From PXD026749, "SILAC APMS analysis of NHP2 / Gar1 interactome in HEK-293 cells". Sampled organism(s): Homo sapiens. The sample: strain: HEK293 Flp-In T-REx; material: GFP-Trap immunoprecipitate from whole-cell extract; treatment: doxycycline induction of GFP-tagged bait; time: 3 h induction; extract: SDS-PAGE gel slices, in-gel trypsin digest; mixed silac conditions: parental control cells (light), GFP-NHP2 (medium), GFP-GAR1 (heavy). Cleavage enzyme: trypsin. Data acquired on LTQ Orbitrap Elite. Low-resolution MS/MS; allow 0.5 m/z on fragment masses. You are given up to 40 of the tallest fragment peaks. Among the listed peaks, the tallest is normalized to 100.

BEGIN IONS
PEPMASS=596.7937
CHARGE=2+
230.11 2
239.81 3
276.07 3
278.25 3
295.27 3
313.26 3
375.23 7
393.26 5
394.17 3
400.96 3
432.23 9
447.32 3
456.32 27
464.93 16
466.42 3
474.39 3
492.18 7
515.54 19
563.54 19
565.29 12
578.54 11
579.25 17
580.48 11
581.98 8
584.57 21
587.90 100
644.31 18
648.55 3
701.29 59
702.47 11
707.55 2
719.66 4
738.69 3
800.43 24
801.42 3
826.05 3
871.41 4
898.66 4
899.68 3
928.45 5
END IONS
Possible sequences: {"YTQVGPDHNR(+6.02)": 0.99}
Formula: C44[13C]6H75N17O17
Calculated monoisotopic mass: 1191.5728 Da
Explained intensity: 61%
Backbone bonds with an ion: 7 of 9
Precursor neutral mass: 1191.573 Da
Order not fixed by the main ion series: P6-D7, N9-R10
Fragment ions:
precursor-H2O++	587.90
y6	701.29
y7	800.43
y9++	515.54
y5	644.31
y8++	464.93
y6 M+1	702.47
y3	432.23
b3-H2O	375.23
b4	492.18
y8	928.45
b3	393.26
y7 M+1	801.42
y2	295.27